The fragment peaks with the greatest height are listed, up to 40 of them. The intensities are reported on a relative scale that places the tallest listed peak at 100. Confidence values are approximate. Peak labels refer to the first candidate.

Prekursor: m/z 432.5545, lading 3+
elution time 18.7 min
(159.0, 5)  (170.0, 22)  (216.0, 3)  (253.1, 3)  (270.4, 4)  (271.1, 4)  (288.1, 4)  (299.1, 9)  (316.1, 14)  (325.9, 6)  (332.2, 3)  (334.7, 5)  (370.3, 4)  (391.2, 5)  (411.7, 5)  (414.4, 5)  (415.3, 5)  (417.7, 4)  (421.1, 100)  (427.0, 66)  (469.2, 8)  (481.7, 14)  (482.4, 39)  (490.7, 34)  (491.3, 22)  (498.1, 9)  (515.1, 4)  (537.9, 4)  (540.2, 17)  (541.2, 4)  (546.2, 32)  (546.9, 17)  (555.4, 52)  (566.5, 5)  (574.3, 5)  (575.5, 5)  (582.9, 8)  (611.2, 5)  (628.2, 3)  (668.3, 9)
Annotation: 332.2 = y3, 469.2 = y4, 540.2 = y5, 668.3 = y6, 334.7 = y6^2, 391.2 = y7^2, 490.7 = y9^2, 555.4 = y10^2, 316.1 = b2, 515.1 = b4, 628.2 = b5, 498.1 = b4-17, 288.1 = a2, 482.4 = b8^2 or y9-17^2, 541.2 = y5+i
Best match: WEQALQAHNAK, almost certain, 99%
Modified residues: none | Mass error: -0.1 ppm

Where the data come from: The sample: run type: standard; material: synthetic tryptic peptide pool. MS2 spectra: CID, acquired on Orbitrap Fusion ETD. Fragments were measured at unit resolution, so match them within 0.5 m/z. The sample consists of synthetic peptides.